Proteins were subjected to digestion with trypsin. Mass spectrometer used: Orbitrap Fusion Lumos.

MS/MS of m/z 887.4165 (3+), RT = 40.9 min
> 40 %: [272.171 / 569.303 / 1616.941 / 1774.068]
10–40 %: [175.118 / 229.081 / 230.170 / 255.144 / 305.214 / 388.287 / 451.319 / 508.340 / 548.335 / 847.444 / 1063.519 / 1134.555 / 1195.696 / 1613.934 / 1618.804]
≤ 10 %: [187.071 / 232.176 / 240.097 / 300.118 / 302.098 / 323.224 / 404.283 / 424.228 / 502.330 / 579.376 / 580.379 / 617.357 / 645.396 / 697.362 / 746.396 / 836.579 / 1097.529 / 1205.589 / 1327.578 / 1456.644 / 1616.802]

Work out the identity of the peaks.
m/z 175.118: y1 +R
m/z 272.171: y2 +P
m/z 569.303: y5 +PAE
m/z 697.362: y6 +Q
m/z 1097.529: y10
m/z 1327.578: y12 +DD
m/z 229.081: b2 +[Acetyl]-AD
m/z 300.118: b3 +A
m/z 847.444: b5 +DK[TMTpro]
m/z 424.228: b5^2
m/z 1063.519: b7 +SE
m/z 1134.555: b8 +A
m/z 1205.589: b9 +A
m/z 255.144: y2-17
m/z 302.098: internal DAD
m/z 305.214: tag ion

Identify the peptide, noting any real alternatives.
1) [Acetyl]-ADADK[TMTpro]SEAAAGDDGSQQQPAEPR [confident]